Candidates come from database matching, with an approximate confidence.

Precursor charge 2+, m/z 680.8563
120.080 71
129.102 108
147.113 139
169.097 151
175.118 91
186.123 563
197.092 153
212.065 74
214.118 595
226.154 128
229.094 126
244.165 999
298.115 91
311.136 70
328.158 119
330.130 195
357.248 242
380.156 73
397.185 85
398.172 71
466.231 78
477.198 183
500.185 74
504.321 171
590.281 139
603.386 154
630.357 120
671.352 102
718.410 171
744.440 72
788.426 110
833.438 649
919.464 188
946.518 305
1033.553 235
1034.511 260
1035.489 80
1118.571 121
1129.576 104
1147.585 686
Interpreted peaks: 147.113 [y1 +K], 244.165 [y2 +P], 357.248 [y3 +L], 504.321 [y4 +F], 603.386 [y5 +V], 718.410 [y6 +D], 833.438 [y7 +D], 946.518 [y8 +I], 1033.553 [y9 +S], 1147.585 [y10 +N], 214.118 [b2 +VN], 328.158 [b3 +N], 129.102 [y1-H2O], 226.154 [y2-H2O], 1129.576 [y10-H2O], 197.092 [b2-NH3], 311.136 [b3-NH3], 397.185 [b4-H2O], 186.123 [a2], 229.094 [int(NN)], 330.130 [int(DDV)], 477.198 [int(DDVF)], 120.080 [imm. F]
Sequences that fit:
1. VNNSIDDVFLPK | very high, 99%
PTMs: none
Elemental formula: C61H97N15O20
Matched intensity: 77%
Order not fixed by the main ion series: V1-N2

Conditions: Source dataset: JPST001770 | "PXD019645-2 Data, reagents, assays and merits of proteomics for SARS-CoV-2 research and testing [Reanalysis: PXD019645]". The digest was prepared with trypsin. Spectrometer: Orbitrap Fusion Lumos.